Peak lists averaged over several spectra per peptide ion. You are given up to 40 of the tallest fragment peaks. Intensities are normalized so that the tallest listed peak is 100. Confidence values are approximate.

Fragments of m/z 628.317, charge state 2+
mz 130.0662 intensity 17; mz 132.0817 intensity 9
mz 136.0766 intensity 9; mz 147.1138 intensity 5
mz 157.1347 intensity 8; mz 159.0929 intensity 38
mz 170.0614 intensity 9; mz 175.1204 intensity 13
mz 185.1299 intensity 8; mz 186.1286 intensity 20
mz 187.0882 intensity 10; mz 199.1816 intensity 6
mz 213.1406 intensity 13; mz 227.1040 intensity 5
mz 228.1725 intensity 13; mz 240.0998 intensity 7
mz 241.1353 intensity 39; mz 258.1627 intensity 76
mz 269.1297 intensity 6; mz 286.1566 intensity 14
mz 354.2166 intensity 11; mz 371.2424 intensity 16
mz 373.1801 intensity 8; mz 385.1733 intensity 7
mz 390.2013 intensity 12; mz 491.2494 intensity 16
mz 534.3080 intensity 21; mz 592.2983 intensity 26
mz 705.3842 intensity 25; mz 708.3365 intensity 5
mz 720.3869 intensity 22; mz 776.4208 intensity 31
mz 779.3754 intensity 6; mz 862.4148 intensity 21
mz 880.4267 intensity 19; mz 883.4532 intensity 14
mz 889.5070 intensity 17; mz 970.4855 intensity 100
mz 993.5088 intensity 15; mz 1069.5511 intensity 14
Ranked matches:
1. WVSYWYPVR (0.99)
Modified residues: none
Molecular formula: C64H82N14O13
Theoretical neutral mass: 1254.6186 Da
Intensity explained: 48%
Bonds covered: 7 of 8
From protein: RNA pyrophosphohydrolase (rppH, P0A776)
Taxon: Escherichia coli
Residues whose order the peaks leave open: P7-V8
Marked peaks: 136.0766 imm. Y | 159.0929 imm. W | 175.1204 y1 | 258.1627 a2 | 286.1566 b2 | 354.2166 y3-NH3 | 371.2424 y3 | 534.3080 y4 | 720.3869 y5 | 883.4532 y6 | 970.4855 y7 | 1069.5511 y8

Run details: Derived from Escherichia coli. Fragmentation technique: HCD.